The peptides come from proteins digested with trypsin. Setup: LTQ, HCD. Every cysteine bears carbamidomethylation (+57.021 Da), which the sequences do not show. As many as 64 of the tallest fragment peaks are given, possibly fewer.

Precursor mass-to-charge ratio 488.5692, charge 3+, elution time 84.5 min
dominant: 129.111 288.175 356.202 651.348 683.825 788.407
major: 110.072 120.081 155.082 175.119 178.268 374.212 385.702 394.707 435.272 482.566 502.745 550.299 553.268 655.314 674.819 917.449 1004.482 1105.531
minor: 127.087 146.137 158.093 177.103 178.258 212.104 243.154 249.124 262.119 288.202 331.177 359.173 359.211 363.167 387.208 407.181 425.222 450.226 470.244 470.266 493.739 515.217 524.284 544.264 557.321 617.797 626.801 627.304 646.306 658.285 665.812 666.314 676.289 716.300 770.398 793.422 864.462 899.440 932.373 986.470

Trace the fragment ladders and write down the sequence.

Precursor neutral mass is 1462.686 Da (m/z 488.5692, charge state 3+).

Beginning at water plus a proton (19.018), read the y ions from the C-terminus:
y1 175.119: +156.101 = R
y2 288.202: +113.083 = L/I
y3 435.272: +147.070 = F
y4 550.299: +115.027 = D
y5 651.348: +101.049 = T
y6 788.407: +137.059 = H
y7 917.449: +129.042 = E
y8 1004.482: +87.033 = S
y9 1105.531: +101.049 = T
Last y -> MH+ (whole peptide): 358.16 = residues not identified by this step

b ladder, read from the N-terminal end, beginning with a proton (1.007):
b2 155.082: +154.075 = perhaps G + P (order unknown)
b3 212.104: +57.022 = G
b4 359.173: +147.069 = F
b? 676.289: +317.116 = perhaps M + W (order unknown)

That gives (154.075 Da)GFTSEHTDFLR; these steps do not settle the rest. L stands for leucine or isoleucine, which have the same mass.

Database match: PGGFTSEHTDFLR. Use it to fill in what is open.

PG weighs 154.074, for the gap of 154.075.
Whole peptide: calculated 1462.684 Da, measured 1462.686.

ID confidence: very high, 99%
Ion assignments: 175.119 [y1] | 288.202 [y2] | 435.272 [y3] | 550.299 [y4] | 651.348 [y5] | 788.407 [y6] | 394.707 [y6^2+] | 917.449 [y7] | 1004.482 [y8] | 502.745 [y8^2+] | 1105.531 [y9] | 553.268 [y9^2+] | 626.801 [y10^2+] | 655.314 [y11^2+] | 683.825 [y12^2+] | 155.082 [b2] | 212.104 [b3] | 359.173 [b4] | 676.289 [b7] | 407.181 [b8^2+] | 515.217 [b10^2+] | 158.093 [y1-17] | 770.398 [y6-18] | 385.702 [y6-18^2+] | 899.440 [y7-18] | 450.226 [y7-18^2+] | 986.470 [y8-18] | 493.739 [y8-18^2+] | 544.264 [y9-18^2+] | 617.797 [y10-18^2+] | 646.306 [y11-18^2+] | 674.819 [y12-18^2+] | 658.285 [b7-18] | 127.087 [a2] | 331.177 [a4] | 482.566 [precursor-18^3+] | 249.124 [internal FT] | 262.119 [internal GGF] | 363.167 [internal GGFT] | 110.072 [immonium H] | 120.081 [immonium F] | 627.304 [y10^2+ isotope]